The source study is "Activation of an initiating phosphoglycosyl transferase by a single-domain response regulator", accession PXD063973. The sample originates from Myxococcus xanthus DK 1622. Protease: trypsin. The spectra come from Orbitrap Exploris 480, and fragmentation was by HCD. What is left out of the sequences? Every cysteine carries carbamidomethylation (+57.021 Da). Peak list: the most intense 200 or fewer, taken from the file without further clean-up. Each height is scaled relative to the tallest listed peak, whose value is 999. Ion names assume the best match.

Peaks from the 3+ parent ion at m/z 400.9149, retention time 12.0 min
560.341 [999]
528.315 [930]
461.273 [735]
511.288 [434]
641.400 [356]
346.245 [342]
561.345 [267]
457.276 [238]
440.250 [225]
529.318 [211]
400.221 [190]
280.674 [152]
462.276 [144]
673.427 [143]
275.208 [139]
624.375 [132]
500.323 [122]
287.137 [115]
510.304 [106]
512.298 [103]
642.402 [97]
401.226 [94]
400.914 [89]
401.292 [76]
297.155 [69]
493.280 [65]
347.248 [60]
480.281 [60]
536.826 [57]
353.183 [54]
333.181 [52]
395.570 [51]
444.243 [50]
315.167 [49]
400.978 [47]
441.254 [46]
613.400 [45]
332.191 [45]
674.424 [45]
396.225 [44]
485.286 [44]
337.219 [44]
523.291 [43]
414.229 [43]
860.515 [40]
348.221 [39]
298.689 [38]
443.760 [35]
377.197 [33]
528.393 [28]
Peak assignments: 560.341 = y5 | 528.315 = b5 | 461.273 = y4 | 511.288 = b5-17 | 641.400 = b6 | 346.245 = y3 | 561.345 = y5 13C | 457.276 = b4 | 440.250 = b4-17 | 529.318 = b5 13C | 400.221 = int LTNA | 280.674 = y5^2+ | 462.276 = y4 13C | 673.427 = y6 | 275.208 = y2 | 624.375 = b6-17 | 500.323 = a5 | 287.137 = int TNA | 510.304 = b5-18 | 642.402 = b6 13C | 401.226 = int LTNA 13C | 400.914 = p^3+ | 347.248 = y3 13C | 480.281 = y9^2+ | 536.826 = y10^2+ | 444.243 = y4-17 | 315.167 = int DAK | 441.254 = b4-17 13C | 613.400 = a6 | 337.219 = y6^2+
Best match: KLTNALVDAKK
Confidence in the match: 0.99
Elemental formula: C53H97N15O16 | Error: -0.7 ppm | Bond coverage: 8 of 10 | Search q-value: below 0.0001 | From protein: OmpA family protein (MXAN_5164, Q1D206) | Position in protein: 76-86 | Organism: Myxococcus xanthus | Precursor neutral mass: 1199.723 Da | Residues the ladder does not order: T3-N4